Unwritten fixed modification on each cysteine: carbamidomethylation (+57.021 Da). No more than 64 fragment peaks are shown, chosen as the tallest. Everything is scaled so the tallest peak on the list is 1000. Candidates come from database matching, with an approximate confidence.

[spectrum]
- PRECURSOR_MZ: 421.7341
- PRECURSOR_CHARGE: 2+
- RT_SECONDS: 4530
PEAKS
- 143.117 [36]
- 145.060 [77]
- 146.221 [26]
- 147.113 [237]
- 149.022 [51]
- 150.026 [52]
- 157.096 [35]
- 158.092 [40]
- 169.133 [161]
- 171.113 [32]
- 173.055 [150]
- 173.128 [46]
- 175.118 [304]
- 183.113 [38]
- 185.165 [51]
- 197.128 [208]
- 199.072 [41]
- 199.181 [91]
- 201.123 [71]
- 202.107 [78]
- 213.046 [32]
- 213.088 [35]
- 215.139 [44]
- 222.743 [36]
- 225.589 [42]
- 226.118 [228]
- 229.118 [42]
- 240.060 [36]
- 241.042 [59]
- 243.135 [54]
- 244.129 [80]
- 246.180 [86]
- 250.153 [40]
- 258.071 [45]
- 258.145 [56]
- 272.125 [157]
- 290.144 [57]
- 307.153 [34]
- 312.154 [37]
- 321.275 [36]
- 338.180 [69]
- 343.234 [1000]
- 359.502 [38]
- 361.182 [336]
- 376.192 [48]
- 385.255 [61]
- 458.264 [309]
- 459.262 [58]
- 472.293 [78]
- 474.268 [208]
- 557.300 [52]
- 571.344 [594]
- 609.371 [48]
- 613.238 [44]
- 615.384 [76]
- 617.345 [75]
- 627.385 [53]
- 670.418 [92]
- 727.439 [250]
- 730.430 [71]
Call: DGVIDPVK
Confidence in the match: very strong, 99%
Modified residues: none
Formula: C37H63N9O13
Matched intensity: 55%
Backbone bonds with an ion: 7 of 7
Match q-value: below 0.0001
Measured neutral mass: 841.454 Da
Peaks accounted for: a2 = 145.06 | y1 = 147.11 | int GV = 157.10 | int PV-CO = 169.13 | b2 = 173.06 | int PV = 197.13 | int ID-CO = 201.12 | int DP = 213.09 | int ID = 229.12 | a3 = 244.13 | y2 = 246.18 | b3 = 272.13 | int DPV = 312.15 | y3 = 343.23 | y4 = 458.26 | y5 = 571.34 | y6 = 670.42 | y7 = 727.44

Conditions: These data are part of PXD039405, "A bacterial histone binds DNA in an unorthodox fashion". The sample was digested using trypsin. The spectra were recorded with HCD fragmentation.